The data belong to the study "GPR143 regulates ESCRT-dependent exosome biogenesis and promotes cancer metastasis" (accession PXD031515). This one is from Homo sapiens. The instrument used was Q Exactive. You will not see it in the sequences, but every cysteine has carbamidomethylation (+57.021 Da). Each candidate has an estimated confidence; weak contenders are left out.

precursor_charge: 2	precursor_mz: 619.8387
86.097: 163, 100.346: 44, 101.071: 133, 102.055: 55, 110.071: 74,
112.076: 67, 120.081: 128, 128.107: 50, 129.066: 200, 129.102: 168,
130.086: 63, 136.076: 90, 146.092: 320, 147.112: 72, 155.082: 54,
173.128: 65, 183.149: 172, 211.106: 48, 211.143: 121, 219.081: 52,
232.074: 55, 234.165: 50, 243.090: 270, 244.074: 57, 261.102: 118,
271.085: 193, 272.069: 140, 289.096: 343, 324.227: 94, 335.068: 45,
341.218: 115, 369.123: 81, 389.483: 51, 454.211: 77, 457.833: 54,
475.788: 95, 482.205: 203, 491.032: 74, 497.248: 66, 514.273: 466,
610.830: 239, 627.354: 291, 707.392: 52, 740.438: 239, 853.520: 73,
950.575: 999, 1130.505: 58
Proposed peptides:
- QCPLLLPQNR	99%
Modified residues: only the fixed ones | Chemical formula: C53H91N17O15S | Calculated monoisotopic mass: 1237.6601 Da | Matched intensity: 64% | Cleavages seen: 5 of 9 | Protein: E3 ubiquitin-protein ligase FANCL (FANCL, Q9NW38) | Residues: 11-20 | Species: Homo sapiens | Neutral mass: 1237.663 Da | Order not shown by the fragments: Q1-C2, P7-R10
Matched peaks: 514.273 is y4 | 627.354 is y5 | 740.438 is y6 | 853.520 is y7 | 950.575 is y8 | 475.788 is y8²⁺ | 289.096 is b2 | 497.248 is y4-NH3 | 271.085 is b2-H2O | 272.069 is b2-NH3 | 369.123 is b3-NH3 | 482.205 is b4-NH3 | 707.392 is b6-H2O | 101.071 is a1 | 261.102 is a2 | 610.830 is prec-H2O²⁺ | 183.149 is internal-PL-CO | 211.143 is internal-PL | 324.227 is internal-PLL | 86.097 is imm. L/I